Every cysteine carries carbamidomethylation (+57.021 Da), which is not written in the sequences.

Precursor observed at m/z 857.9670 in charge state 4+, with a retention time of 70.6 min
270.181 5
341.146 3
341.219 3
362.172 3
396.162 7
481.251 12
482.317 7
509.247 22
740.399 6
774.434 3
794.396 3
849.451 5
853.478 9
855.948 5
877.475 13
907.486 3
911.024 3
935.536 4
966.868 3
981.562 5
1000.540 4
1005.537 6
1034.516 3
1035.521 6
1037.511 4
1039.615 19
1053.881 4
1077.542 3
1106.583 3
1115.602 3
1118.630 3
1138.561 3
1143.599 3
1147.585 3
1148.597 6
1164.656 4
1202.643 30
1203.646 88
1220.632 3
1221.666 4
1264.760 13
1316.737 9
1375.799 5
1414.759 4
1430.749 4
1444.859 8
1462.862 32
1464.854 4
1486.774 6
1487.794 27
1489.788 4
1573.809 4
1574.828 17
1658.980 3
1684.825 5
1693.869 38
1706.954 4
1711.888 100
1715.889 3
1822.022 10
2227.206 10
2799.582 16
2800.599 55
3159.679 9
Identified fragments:
- 1039.615: y9
- 1264.760: y11 +PK
- 1462.862: y13 +PT
- 1658.980: y15 +PV
- 3159.679: y28
- 270.181: b3 +AVV
- 1444.859: y13-H2O
Top hit: AVVFDTNGGQLVYKDYPVPTPKPNELLINVK (60%)
Neutral mass: 3427.839 Da

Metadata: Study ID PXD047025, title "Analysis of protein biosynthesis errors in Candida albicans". Organism: Candida albicans. The sample: strain: T0; genotype: wild type; material: cells; medium: YPD; time: exponential phase (OD 1.0-1.5). The digestion used trypsin. MS/MS acquired on Q Exactive.